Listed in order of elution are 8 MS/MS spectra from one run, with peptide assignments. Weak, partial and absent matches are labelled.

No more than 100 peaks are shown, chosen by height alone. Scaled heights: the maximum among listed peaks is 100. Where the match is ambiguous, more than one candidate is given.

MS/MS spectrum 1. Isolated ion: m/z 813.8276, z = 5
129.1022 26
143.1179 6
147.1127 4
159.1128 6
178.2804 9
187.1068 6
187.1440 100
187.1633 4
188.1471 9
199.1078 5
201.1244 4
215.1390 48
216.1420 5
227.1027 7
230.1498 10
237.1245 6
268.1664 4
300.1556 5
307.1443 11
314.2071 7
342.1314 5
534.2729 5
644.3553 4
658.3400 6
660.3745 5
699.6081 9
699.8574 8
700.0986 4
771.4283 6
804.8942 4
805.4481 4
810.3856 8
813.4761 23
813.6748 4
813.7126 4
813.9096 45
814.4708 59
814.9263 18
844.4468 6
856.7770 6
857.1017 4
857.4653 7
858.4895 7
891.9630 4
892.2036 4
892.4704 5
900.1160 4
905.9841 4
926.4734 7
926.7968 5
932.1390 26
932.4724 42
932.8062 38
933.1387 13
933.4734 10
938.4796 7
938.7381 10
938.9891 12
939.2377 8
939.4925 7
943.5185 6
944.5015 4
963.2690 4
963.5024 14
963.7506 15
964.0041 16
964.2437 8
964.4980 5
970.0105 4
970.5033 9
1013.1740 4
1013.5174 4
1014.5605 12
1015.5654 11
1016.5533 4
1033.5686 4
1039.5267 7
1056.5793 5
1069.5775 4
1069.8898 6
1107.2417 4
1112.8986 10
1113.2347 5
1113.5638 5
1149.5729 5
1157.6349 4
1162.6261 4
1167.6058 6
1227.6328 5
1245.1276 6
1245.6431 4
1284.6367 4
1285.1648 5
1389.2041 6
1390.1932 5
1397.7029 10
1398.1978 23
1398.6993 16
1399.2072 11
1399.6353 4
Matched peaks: no assignments
Candidate: none found

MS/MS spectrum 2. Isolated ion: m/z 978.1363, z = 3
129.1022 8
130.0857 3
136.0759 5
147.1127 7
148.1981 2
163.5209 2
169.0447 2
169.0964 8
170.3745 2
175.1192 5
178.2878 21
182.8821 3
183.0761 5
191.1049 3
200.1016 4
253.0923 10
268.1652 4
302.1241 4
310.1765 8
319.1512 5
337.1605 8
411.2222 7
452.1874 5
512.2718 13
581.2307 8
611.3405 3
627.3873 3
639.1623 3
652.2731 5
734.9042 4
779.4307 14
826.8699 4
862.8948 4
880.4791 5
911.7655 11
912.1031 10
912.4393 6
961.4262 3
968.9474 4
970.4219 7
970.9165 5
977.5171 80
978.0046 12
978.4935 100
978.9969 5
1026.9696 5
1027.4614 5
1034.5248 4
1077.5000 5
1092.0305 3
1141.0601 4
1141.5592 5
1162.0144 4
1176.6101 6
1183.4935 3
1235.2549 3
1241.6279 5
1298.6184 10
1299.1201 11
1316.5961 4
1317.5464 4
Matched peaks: no assignments
Candidate: unassigned

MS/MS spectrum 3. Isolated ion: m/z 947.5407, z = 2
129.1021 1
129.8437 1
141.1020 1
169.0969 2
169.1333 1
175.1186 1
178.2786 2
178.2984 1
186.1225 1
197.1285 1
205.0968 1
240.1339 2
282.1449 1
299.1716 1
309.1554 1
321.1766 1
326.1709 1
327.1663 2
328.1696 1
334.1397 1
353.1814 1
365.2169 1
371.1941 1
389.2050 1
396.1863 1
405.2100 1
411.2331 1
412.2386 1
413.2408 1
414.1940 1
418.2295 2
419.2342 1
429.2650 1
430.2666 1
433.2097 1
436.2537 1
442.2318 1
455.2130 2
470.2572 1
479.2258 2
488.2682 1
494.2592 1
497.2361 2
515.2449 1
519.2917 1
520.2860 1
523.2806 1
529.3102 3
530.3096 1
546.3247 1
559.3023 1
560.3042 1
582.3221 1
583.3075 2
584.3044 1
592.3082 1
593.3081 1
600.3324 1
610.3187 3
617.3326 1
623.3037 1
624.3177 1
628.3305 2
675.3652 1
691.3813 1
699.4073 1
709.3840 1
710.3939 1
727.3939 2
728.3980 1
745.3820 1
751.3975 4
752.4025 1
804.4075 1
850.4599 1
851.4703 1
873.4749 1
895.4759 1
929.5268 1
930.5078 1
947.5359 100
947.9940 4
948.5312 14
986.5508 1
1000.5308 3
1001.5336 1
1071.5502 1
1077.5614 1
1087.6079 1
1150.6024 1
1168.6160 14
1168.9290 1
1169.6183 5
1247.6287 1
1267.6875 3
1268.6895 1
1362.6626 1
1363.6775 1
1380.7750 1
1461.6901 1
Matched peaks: no assignments
Candidate: not identified

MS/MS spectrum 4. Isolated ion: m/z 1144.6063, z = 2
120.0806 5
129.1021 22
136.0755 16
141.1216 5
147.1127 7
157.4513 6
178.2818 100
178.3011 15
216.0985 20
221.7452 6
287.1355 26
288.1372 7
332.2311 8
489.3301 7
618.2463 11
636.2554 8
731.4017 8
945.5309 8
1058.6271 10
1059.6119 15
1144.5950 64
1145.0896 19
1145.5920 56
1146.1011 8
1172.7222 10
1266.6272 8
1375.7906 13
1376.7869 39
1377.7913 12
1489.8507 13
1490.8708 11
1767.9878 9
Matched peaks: no assignments
Candidate: unidentified

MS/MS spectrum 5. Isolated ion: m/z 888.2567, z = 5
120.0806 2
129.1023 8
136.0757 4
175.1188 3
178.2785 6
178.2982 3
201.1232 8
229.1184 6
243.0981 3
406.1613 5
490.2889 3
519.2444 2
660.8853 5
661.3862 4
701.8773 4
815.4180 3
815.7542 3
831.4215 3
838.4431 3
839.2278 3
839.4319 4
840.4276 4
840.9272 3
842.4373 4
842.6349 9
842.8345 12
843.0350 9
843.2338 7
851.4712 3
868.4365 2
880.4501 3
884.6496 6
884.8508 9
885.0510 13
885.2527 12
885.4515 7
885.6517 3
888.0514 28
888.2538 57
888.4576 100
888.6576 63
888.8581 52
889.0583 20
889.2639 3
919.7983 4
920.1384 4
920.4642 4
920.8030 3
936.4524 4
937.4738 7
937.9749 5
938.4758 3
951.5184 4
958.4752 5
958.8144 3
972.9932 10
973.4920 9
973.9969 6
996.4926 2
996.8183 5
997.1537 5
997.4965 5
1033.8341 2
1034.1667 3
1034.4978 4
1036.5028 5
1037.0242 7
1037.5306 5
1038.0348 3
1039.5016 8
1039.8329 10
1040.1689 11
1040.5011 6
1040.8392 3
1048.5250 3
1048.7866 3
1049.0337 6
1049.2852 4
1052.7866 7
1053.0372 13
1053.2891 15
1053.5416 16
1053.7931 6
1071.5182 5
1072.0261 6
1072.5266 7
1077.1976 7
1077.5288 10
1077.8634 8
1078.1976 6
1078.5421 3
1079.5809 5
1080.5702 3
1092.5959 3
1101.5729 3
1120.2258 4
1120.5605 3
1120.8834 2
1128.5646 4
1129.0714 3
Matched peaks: no assignments
Candidate: no confident match

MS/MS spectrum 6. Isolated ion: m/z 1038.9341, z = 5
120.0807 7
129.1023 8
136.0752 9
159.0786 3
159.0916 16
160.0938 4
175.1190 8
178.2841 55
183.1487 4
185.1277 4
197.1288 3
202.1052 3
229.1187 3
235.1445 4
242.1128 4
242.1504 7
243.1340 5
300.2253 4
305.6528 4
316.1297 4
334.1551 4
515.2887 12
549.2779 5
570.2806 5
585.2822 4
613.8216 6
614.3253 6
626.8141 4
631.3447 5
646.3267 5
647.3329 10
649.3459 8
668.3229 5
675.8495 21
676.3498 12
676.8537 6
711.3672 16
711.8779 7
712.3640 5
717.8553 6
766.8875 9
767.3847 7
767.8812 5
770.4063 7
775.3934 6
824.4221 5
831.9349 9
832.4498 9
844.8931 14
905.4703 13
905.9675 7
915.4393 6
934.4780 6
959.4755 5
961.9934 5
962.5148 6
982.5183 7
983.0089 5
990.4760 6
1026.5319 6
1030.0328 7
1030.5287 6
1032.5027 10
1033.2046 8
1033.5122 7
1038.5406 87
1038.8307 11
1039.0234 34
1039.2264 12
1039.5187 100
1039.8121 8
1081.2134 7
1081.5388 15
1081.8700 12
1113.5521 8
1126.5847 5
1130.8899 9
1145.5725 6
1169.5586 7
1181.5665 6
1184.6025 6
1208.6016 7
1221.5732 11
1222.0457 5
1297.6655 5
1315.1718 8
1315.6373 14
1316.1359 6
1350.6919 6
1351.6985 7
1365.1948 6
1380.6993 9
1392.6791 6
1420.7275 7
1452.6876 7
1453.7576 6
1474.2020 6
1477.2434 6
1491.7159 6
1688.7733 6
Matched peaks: no assignments
Candidate: unknown

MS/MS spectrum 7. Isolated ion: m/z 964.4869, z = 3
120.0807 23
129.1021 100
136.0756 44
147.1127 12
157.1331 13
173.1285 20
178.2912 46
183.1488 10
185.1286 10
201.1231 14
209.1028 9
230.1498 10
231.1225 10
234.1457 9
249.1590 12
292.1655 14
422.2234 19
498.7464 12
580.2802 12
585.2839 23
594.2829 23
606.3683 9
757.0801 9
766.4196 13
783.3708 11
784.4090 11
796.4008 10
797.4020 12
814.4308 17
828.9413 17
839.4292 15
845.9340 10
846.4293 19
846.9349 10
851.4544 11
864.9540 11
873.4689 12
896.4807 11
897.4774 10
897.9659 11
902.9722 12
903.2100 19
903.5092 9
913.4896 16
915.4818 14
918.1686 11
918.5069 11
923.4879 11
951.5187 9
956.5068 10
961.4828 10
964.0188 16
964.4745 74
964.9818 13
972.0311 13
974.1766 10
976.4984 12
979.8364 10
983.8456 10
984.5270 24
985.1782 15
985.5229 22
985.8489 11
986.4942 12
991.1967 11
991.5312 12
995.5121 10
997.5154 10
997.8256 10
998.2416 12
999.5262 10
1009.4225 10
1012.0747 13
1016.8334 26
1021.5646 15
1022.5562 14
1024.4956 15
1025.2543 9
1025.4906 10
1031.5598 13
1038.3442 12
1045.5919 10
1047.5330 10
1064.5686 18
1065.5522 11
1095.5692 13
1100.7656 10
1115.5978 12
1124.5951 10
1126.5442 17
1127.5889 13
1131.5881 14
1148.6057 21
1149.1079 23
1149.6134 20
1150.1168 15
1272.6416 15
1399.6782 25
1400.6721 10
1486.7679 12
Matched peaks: no assignments
Candidate: no peptide assigned

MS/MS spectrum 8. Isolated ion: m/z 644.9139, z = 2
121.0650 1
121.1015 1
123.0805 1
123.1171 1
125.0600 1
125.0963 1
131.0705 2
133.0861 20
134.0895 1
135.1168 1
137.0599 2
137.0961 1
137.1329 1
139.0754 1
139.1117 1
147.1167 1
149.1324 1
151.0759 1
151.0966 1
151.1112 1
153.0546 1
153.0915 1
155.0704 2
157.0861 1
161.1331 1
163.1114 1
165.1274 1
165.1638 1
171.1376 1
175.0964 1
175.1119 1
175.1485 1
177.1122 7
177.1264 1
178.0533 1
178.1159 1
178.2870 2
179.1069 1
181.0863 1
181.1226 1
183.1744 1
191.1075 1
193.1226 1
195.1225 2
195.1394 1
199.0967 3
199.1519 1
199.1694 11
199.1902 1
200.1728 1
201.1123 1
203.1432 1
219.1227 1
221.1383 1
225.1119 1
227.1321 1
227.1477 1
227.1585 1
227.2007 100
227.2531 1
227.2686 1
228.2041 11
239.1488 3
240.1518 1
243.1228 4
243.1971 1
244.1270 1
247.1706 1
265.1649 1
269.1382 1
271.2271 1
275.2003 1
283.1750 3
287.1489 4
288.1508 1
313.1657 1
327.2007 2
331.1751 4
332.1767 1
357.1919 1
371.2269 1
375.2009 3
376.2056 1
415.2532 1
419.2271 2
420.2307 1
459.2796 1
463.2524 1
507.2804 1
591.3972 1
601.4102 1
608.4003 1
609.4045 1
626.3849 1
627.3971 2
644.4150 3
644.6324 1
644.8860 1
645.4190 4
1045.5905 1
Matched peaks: no assignments
Candidate: no confident match

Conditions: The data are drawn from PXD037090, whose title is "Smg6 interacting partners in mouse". The sample analysed here came from Mus musculus. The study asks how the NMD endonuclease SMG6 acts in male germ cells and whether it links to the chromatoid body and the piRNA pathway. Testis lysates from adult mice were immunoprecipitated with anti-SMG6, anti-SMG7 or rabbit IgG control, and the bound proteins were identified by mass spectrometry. Conditions of this sample: material: chromatoid body from testis; genotype: Smg6 germ-cell conditional knockout (Ngn3-Cre); extract: DDX4 immunoprecipitation (chromatoid body isolation). The proteins underwent trypsin digestion. These are HCD spectra acquired on LTQ Orbitrap Elite.